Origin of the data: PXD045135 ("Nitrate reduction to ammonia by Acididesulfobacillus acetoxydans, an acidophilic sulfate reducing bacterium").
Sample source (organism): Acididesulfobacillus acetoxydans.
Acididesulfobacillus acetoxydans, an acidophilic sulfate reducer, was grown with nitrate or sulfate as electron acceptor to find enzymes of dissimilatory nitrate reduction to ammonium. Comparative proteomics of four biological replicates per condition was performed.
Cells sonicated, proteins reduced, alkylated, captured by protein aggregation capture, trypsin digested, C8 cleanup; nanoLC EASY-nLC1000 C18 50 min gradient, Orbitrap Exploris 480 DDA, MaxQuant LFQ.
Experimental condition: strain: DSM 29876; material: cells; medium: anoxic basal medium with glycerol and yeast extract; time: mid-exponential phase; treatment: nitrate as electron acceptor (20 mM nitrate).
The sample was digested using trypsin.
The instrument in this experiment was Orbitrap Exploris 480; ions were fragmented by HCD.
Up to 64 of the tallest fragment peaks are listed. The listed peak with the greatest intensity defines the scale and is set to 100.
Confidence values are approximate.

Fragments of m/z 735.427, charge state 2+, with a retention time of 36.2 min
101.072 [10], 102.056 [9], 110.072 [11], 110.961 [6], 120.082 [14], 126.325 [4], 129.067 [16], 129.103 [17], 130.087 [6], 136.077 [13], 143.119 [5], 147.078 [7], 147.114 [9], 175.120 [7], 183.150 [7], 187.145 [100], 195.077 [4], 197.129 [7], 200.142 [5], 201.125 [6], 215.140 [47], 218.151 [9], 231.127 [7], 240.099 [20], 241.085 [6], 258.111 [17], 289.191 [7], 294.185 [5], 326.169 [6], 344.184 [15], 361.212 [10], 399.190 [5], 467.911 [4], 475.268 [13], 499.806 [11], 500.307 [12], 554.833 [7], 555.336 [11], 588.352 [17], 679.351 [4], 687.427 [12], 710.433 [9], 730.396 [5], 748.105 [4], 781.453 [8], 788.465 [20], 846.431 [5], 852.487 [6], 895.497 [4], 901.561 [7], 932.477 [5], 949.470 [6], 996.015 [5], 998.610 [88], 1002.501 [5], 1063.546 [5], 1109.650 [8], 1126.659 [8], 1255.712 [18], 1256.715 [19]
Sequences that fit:
1) TIEQPLTVLWAAK | 99%
Mods: none
Molecular formula: C69H112N16O19
Bond coverage: 11 of 12
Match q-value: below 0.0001
Source protein: ABC transporter periplasmic binding domain protein (DEACI_0593, A0A8S0XV21)
Position in protein: 298-310
Protein's organism: Acididesulfobacillus acetoxydans
Neutral mass: 1468.839 Da
Residues whose order the peaks leave open: T1-I2
What each peak is: 187.15 [a2], 998.61 [y9], 215.14 [b2], 788.47 [y7], 240.10 [internal EQ-H2O], 1256.72 [y11 M+1], 1255.71 [y11], 258.11 [internal EQ], 129.10 [y1-H2O], 588.35 [y5], 344.18 [b3], 475.27 [y4], 687.43 [y6], 500.31 [y9++ M+1], 499.81 [y9++], 101.07 [immonium Q], 102.06 [immonium E], 147.11 [y1], 218.15 [y2], 1109.65 [y10-NH3], 1126.66 [y10], 554.83 [y10-H2O++], 289.19 [y3], 197.13 [b2-H2O], 901.56 [y8], 201.13 [y2-NH3], 130.09 [y1-NH3], 326.17 [b3-H2O], 200.14 [y2-H2O]